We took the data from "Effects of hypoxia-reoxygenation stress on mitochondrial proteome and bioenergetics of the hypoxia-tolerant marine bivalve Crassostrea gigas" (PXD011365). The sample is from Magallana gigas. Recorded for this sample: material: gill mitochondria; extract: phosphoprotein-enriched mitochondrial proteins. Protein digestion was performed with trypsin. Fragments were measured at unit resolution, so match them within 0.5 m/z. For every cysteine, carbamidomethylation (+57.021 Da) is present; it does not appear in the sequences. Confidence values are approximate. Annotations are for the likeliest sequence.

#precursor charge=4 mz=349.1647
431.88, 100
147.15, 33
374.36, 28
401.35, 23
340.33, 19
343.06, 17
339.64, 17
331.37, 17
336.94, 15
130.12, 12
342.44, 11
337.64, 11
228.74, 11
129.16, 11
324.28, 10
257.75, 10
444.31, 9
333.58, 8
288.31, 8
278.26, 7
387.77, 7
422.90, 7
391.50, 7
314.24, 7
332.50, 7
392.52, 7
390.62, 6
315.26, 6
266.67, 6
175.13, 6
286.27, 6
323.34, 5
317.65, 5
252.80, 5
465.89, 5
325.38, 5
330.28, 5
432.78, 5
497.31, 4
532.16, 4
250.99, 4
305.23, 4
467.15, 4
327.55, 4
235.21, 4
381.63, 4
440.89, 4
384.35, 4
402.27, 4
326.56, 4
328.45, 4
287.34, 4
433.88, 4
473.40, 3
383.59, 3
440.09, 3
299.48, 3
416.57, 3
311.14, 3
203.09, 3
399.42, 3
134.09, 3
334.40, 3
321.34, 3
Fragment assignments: 147.15: y1 +K; 374.36: y6 2+; 431.88: y7 2+ +D; 401.35: b3 +RED; 532.16: b4 +M; 324.28: b5 2+ +D; 130.12: y1-NH3; 129.16: a1 or y1-H2O; 402.27: b3 M+1
Candidate: REDMDLEDSRK, near certain, 99%
Modifications: none
Calculated monoisotopic mass: 1392.6303 Da
Matched intensity: 39%
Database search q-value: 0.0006
Observed mass: 1392.630 Da